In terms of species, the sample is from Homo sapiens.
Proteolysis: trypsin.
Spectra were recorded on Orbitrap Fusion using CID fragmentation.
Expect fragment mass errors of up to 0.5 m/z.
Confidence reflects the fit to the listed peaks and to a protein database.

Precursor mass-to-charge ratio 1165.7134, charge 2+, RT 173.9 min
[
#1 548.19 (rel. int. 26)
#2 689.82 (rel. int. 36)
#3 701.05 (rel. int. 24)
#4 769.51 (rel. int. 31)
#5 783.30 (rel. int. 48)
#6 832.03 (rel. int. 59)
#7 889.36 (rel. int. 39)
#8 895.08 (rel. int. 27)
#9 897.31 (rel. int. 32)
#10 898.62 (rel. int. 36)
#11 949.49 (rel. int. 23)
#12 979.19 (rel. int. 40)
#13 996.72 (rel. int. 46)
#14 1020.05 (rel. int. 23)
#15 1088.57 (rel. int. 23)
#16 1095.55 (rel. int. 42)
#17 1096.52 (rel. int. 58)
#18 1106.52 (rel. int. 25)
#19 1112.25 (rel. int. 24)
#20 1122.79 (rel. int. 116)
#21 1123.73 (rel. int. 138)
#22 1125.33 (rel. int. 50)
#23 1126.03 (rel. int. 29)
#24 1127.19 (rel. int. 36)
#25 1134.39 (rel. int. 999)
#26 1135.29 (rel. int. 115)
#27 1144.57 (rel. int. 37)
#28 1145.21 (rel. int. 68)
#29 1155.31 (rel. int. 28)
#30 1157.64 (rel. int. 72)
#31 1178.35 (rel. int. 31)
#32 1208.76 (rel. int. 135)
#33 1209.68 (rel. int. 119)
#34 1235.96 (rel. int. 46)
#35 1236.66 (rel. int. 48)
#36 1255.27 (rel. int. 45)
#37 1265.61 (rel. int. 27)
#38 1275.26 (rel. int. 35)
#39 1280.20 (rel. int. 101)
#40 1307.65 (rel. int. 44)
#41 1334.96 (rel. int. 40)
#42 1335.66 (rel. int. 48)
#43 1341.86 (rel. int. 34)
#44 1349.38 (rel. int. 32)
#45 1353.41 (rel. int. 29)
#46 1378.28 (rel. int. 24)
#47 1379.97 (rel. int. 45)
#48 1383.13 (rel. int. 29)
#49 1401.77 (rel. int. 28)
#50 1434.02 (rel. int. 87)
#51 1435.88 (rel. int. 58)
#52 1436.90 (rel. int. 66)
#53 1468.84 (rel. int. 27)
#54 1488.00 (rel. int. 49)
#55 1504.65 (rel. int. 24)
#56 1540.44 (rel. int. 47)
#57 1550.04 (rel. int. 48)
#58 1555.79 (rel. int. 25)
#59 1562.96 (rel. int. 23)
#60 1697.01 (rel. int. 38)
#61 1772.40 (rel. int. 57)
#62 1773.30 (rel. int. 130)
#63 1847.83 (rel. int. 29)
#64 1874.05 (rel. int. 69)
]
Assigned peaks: 1122.79 is y8 | 1235.96 is y9 +L | 1334.96 is y10 +V | 1434.02 is y11 +V | 769.51 is b5 | 996.72 is b7 +QV | 1208.76 is b9 +VL | 1209.68 is b9 13C
Sequence: [TMT6plex]-DITPLQVVLPNTALHLK[TMT6plex]
How sure: 0.90
Chemical formula: C102[13C]8H186N24[15N]2O28; Calculated mass: 2329.4139 Da; Precursor error: -0.7 ppm; Share of listed intensity explained: 15%; Bonds covered: 5 of 16; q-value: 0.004; Protein: Major vault protein (MVP, Q14764); Species: Homo sapiens; Observed mass: 2329.412 Da; Order not shown by the fragments: D1-L5, P10-K17